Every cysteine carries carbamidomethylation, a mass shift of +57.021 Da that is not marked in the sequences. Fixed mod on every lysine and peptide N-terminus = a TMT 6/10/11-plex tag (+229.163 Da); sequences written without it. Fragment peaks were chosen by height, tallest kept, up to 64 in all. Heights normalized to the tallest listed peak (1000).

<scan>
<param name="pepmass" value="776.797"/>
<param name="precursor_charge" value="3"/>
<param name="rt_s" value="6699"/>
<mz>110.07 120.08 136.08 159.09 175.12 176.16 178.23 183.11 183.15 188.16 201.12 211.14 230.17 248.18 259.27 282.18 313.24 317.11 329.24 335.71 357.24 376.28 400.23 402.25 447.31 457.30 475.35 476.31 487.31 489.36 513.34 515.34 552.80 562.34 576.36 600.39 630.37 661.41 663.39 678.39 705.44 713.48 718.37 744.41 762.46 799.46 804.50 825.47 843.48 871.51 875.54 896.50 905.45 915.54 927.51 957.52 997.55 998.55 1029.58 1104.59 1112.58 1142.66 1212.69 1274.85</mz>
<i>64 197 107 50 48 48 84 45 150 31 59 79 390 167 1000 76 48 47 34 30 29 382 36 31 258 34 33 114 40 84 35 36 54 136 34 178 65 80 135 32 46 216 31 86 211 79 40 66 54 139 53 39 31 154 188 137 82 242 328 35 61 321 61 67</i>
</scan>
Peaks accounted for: 376.28: y(1) | 447.31: y(2) | 576.36: y(3) | 663.39: y(4) | 762.46: y(5) | 875.54: y(6) | 329.24: b(1) | 476.31: b(2) | 799.46: b(5) | 927.51: b(6) | 998.55: b(7) | 1212.69: b(9) | 120.08: F immonium | 230.17: intact tag
Call: VFPPEQAITQLIVSEAK (prob. 45%); or VFPPEQAITQIIVSEAK (prob. 45%)
The I/L forms fit the peaks equally well.

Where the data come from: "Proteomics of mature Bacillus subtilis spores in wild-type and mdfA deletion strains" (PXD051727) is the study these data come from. The sample was prepared from Bacillus subtilis PY79. Sample details: strain: PY79; material: mature spores; extract: high pH reversed-phase peptide fraction; fraction: 6. Enzyme: trypsin. Instrument | Orbitrap Fusion.